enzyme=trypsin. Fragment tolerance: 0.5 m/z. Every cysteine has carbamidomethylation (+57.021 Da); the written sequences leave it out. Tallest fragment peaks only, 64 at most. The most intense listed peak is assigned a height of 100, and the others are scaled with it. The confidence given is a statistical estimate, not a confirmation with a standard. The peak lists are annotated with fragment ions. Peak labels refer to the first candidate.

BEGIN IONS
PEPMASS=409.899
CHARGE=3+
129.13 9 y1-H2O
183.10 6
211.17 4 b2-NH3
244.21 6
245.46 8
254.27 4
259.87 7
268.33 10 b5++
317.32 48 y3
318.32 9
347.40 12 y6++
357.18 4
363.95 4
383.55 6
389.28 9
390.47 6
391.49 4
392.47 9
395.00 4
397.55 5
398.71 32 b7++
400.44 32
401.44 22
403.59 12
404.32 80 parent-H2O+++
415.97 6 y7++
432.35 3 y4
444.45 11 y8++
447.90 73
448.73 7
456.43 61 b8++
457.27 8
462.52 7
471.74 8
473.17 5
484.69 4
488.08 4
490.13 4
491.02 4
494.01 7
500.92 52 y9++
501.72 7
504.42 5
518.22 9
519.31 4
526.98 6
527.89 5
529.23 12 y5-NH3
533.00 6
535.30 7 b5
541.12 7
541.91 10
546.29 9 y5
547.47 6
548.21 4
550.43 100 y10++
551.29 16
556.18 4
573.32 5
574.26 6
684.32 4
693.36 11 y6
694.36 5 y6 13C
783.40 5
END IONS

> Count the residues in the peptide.
11 residues in total.

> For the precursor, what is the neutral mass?
Taking the proton mass 1.00728 off the m/z and then multiplying by 3 gives 1226.675 Da.

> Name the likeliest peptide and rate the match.
KVLGHFNDIGK (0.99)

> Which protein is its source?
F-ATPase gamma subunit (A0A8W8LM86), residues 136 to 146; the same sequence is also encoded elsewhere (other genes: 3).